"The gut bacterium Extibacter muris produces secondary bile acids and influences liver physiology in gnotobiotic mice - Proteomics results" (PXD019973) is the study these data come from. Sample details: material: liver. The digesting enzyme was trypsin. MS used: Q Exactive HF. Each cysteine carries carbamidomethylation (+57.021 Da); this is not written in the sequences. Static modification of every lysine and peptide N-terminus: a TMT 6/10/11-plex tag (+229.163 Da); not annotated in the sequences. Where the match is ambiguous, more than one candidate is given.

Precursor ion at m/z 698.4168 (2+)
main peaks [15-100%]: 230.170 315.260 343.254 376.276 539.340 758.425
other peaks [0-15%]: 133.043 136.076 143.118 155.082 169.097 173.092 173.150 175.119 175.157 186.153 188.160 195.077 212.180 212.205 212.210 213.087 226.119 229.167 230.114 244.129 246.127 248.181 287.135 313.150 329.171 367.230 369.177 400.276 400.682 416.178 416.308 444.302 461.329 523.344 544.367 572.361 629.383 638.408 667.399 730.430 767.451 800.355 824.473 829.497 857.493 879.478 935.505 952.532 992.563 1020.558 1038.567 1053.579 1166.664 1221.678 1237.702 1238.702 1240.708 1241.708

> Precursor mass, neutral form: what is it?
1394.819 Da, the result of (m/z minus 1.00728) times 2.

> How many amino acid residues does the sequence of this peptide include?
Residues: 8.

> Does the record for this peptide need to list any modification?
Modifications to report: none.

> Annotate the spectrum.
230.170 cleaved tag, 376.276 y1, 758.425 b5, 539.340 y2, 315.260 a1, 343.254 b1, 444.302 b2, 824.473 y5, 730.430 a5, 638.408 y3, 857.493 b6, 1053.579 y7, 572.361 b3, 629.383 b4, 136.076 imm Y, 230.114 internal TQ, 416.308 a2, 544.367 a3, 1020.558 b7, 829.497 a6, 416.178 internal TQGE, 767.451 y4, 935.505 y6-NH3, 952.532 y6, 287.135 internal TQG, 992.563 a7

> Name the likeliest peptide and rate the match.
LTQGEVYK 99%

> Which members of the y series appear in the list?
y1, y2, y3, y4, y5, y6 and y7.

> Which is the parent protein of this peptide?
Fatty acid synthase (Fasn, P19096), residues 986 to 993.

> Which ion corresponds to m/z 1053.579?
Ion y7 is the peak at m/z 1053.579: the last 7 residues (TQGEVYK), charge 1+.